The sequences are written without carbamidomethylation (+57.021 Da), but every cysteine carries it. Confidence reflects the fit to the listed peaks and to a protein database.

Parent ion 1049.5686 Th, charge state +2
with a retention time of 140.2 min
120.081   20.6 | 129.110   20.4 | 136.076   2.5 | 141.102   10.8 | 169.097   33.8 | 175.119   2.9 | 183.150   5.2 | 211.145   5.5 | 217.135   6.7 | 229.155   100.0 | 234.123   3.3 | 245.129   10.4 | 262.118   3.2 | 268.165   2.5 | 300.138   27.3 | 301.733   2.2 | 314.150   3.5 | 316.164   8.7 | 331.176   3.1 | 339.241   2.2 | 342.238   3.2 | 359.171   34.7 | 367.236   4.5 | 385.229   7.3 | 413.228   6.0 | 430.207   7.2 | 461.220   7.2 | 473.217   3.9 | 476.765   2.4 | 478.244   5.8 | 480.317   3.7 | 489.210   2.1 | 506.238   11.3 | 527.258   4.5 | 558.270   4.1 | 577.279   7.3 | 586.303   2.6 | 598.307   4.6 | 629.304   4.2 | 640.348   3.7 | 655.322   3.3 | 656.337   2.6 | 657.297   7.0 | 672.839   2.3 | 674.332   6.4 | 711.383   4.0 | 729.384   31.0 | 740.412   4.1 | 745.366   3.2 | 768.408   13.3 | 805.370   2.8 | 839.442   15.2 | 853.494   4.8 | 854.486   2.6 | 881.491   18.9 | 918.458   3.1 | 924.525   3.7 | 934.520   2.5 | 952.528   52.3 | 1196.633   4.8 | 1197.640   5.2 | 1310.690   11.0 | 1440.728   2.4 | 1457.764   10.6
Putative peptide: LPLGVCAGIAPFNFPAMIPL
Estimated confidence: confident
Theoretical neutral mass: 2097.1155 Da; Cleavages seen: 11 of 19; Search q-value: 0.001; Protein match: Methylmalonate-semialdehyde/malonate-semialdehyde dehydrogenase [acylating], mitochondrial (ALDH6A1, Q02252); Residues: 174-193; Measured neutral mass: 2097.123 Da
Peak identities:
229.155: y2
342.238: y3
211.145: b2
480.317: b5
640.348: b6
711.383: b7
768.408: b8
881.491: b9
952.528: b10
1310.690: b13
1457.764: b14
934.520: b10-H2O
1440.728: b14-NH3
183.150: a2
740.412: a8
853.494: a9
141.102: internal AP-CO
169.097: internal AP
217.135: internal PF-CO
234.123: internal FN-CO
245.129: internal PF
262.118: internal FN
268.165: internal PLG
300.138: internal PAM
316.164: internal APF
359.171: internal PFN
367.236: internal PLGV
430.207: internal APFN
506.238: internal PFNF
674.332: internal PFNFPA
120.081: imm. F

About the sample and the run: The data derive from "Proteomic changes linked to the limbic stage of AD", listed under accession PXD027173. The biological material was derived from Homo sapiens. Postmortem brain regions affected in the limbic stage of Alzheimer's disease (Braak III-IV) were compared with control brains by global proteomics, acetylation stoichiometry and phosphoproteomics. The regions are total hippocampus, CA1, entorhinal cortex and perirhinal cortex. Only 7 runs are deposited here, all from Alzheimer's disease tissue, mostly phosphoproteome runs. The sample: material: brain tissue, entorhinal cortex; clinical group: Alzheimer's disease (Braak stage III-IV); extract: NAS-d3 chemical acetylation, unenriched peptides (global proteome and acetylome). The proteins were cleaved with trypsin. The measurements used Q Exactive HF as the mass spectrometer and HCD for fragmentation.